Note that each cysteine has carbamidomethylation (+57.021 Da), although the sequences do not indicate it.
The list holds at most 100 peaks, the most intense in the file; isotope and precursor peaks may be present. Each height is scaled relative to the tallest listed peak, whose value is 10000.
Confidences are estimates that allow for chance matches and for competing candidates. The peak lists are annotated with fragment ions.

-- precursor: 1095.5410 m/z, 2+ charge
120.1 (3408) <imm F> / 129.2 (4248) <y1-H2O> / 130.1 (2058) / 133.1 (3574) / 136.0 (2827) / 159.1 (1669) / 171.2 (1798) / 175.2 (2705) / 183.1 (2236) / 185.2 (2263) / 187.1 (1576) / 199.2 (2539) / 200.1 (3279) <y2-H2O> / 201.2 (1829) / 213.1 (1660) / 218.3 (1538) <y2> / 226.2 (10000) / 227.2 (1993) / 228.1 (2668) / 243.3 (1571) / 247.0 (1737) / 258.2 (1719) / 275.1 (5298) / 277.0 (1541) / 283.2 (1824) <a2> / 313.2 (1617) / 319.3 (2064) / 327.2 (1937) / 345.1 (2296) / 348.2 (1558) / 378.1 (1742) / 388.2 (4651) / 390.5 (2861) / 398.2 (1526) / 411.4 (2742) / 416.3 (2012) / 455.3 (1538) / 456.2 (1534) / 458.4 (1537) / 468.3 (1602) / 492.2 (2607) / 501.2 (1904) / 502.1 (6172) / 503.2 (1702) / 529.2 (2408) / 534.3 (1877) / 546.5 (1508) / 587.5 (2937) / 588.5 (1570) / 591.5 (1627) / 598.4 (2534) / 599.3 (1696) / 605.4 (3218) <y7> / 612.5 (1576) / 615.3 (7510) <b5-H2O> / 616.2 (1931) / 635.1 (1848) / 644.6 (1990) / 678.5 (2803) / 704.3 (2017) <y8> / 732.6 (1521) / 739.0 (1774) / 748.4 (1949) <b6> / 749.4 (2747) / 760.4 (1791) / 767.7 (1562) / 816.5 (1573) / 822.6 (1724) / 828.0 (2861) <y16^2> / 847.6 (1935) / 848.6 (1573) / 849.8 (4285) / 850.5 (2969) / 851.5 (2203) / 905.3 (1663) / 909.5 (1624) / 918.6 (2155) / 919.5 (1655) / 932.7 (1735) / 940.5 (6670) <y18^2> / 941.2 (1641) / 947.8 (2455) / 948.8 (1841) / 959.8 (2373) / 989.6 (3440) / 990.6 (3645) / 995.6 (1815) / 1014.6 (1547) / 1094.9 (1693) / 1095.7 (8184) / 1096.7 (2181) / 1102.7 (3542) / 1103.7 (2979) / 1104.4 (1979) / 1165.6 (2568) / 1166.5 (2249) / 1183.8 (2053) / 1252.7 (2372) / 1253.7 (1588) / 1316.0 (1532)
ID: YFPKPDYIFSDIVGTGGDAK, strong, 90%
Precursor error: -0.3 ppm
Backbone bonds with an ion: 6 of 19
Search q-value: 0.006
Precursor neutral mass: 2189.067 Da
Residues whose order the peaks leave open: Y1-F2, P3-K4, P5-D6, Y7-I12, G14-D18, A19-K20

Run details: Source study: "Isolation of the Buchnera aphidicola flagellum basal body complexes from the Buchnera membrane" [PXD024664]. Sample from Buchnera aphidicola str. APS (Acyrthosiphon pisum). The sample: strain: APS (symbiont of Acyrthosiphon pisum); material: Buchnera cells isolated from pea aphids; host: Acyrthosiphon pisum line LSR1, 4th instar. The digestion used trypsin. The spectra were recorded on Orbitrap Fusion. Expect fragment mass errors of up to 0.5 m/z.